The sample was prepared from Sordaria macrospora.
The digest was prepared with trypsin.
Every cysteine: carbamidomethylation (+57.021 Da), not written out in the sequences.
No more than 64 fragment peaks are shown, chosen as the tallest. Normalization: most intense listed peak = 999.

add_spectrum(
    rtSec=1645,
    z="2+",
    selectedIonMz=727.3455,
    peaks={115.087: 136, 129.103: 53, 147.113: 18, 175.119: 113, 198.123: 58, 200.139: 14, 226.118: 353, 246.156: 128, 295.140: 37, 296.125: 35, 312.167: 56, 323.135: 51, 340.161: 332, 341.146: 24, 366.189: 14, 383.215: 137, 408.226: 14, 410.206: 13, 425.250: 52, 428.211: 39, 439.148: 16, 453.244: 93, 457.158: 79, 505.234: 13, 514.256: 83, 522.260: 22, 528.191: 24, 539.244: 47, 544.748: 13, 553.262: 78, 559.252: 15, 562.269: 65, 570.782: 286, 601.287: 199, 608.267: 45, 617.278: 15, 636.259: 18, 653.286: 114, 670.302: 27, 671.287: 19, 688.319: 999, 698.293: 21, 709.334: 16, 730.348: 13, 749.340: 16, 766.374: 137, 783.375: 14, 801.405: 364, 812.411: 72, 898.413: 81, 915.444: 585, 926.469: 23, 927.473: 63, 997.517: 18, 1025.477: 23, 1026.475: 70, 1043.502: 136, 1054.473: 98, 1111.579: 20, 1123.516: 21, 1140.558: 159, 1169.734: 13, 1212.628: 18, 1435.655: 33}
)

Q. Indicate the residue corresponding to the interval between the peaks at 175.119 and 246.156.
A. The spacing comes out at 71.037. That corresponds to alanine (A), residue mass 71.037.

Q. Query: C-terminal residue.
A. R = arginine.

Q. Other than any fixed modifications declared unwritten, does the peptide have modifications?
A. Affirmative: cyclisation to pyroglutamate on the N-terminus.

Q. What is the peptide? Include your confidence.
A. (-17.03)-QTTPQNISSMHAR, probability 0.99

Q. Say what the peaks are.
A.
175.119	y1
198.123	int(PQ-CO)
226.118	int(PQ)
246.156	y2
296.125	b3-H2O
340.161	int(PQN)
366.189	y3-NH3
383.215	y3
428.211	int(TTPQ)
453.244	int(PQNI)
514.256	y4
522.260	y9^2+
539.244	b5
562.269	y10-NH3^2+
570.782	y10^2+
601.287	y5
636.259	b6-NH3
653.286	b6
670.302	y6-H2O
671.287	y6-NH3
688.319	y6
749.340	b7-NH3
766.374	b7
801.405	y7
898.413	y8-NH3
915.444	y8
1026.475	y9-NH3
1043.502	y9
1140.558	y10

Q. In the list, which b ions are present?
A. b5, b6 and b7.

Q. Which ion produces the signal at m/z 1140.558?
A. Ion: y10. m/z: 1140.558. Corresponds to the last 10 residues (PQNISSMHAR), charge 1+.

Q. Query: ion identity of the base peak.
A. m/z 688.319 is identified as y6, representing the last 6 residues (SSMHAR), charge 1+.

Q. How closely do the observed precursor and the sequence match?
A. Theoretical m/z 727.3463; mass error -1.0 ppm.